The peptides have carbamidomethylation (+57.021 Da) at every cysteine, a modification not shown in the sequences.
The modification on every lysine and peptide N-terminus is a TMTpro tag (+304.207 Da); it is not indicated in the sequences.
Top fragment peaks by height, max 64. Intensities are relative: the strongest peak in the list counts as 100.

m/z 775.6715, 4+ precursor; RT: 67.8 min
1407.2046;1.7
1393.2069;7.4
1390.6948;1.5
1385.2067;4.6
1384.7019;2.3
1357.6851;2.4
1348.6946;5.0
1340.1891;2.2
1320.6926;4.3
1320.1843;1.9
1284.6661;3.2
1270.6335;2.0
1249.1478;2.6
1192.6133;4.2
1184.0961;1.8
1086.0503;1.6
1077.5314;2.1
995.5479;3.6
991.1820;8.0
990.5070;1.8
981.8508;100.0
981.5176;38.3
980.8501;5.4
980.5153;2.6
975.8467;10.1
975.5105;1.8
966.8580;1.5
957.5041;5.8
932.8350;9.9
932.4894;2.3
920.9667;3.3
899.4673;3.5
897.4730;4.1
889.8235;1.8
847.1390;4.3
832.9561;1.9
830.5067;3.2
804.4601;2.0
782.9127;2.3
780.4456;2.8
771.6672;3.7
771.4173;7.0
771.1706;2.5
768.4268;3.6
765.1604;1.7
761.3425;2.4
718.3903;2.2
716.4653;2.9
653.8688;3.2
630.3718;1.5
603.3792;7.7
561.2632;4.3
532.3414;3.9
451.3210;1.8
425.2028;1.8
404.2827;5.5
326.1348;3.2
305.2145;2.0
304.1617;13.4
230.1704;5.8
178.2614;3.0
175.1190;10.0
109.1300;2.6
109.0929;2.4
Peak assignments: 175.1190 y1+ +R, 304.1617 y2+ +E, 561.2632 y4+ +QE, 761.3425 y6+ +AE, 653.8688 y8++ +IK, 718.3903 y9++ +E, 782.9127 y10++ +E, 920.9667 y12++ +FE, 1086.0503 y15++ +SSR, 1192.6133 y17++ +NV, 1249.1478 y18++ +I, 1284.6661 y19++ +A, 1348.6946 y20++ +Q, 899.4673 y20+++, 404.2827 b1+ +V, 532.3414 b2+ +Q, 603.3792 b3+ +A, 716.4653 b4+ +I, 830.5067 b5+ +N, 630.3718 b9++, 768.4268 b11++ +FE, 832.9561 b12++ +E, 897.4730 b13++ +E, 780.4456 b15+++ +IK, 847.1390 b17+++ +AE, 889.8235 b18+++ +Q, 932.8350 b19+++ +E, 975.8467 b20+++ +E, 990.5070 y13-NH3++, 1077.5314 y15-NH3++, 1184.0961 y17-NH3++, 1340.1891 y20-NH3++, 771.1706 prec-H2O++++, 771.4173 prec-NH3++++, 305.2145 tag ion, 771.6672 prec-NH3++++ M+1
Proposed peptides:
  VQAINVSSRFEEEIKAEQEER, firm
Precursor mass error: +2.4 ppm; Share of listed intensity explained: 40%; Bonds covered: 15 of 20; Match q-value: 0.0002; Organism: Mus musculus; Precursor neutral mass: 3098.657 Da; Stretches of unproven order: S7-R9, F10-E11, I14-K15, A16-E17

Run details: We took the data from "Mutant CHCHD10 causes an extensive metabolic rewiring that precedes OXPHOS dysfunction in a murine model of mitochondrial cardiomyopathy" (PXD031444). The analysed material came from Mus musculus. Conditions of this sample: material: heart. Enzyme used for proteolysis: trypsin. MS instrument: Orbitrap Fusion Lumos | fragmentation: HCD.